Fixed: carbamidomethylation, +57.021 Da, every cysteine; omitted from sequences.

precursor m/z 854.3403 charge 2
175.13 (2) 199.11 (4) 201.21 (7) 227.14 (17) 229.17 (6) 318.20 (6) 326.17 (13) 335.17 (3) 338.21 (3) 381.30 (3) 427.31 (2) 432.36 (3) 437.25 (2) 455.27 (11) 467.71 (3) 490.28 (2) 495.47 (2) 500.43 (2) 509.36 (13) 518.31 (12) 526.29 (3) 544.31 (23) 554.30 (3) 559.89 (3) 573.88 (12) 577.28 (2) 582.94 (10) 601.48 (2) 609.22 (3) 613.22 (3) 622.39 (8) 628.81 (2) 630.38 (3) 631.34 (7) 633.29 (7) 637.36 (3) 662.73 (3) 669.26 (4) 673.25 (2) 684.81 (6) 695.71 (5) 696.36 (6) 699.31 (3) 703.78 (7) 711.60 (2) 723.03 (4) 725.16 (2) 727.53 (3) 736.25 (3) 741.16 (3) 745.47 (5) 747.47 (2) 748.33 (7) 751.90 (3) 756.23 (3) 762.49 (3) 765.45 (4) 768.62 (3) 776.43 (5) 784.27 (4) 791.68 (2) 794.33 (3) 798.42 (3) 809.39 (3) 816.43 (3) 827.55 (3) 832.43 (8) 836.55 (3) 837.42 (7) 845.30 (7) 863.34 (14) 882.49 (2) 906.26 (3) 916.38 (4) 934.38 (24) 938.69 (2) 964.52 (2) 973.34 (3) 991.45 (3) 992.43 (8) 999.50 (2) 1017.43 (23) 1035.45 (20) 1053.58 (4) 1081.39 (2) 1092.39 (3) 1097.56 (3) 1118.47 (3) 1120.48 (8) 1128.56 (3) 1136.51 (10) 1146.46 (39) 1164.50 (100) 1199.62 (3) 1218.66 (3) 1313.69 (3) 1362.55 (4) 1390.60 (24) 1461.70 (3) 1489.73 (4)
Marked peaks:
- y2-18, 201.21
- y3, 318.20
- b10-18^2+, 509.36
- b10^2+, 518.31
- y5-18, 526.29
- y5, 544.31
- b11-18^2+, 573.88
- b11^2+, 582.94
- b12-18^2+, 622.39
- b6, 633.29
- b7, 748.33
- b8, 863.34
- b9-18, 916.38
- b9, 934.38
- b10-18, 1017.43
- b10, 1035.45
- a11, 1136.51
- b11-18, 1146.46
- b11, 1164.50
- a13, 1362.55
- b13, 1390.60
- b14, 1489.73
Sequences that fit:
#1 GDHEHGDDATEPEVEA: secure, 99%
Chemical formula: C68H98N20O32; Precursor mass error: +0.3 ppm; Bond coverage: 8 of 15; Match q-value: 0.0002; Neutral mass: 1706.666 Da

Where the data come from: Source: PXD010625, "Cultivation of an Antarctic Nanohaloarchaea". The sample: run type: fraction series; organism: Candidatus Nanohaloarchaeum antarcticus with Halorubrum lacusprofundi (enrichment co-culture); material: cells (whole cell protein extract); extract: SDS-PAGE gel slice, in-gel trypsin digest; fraction: gel slice 95-175 kDa. Digestion: trypsin. Data acquired on Orbitrap Fusion Lumos. MS2 resolution: low (0.5 m/z tolerance).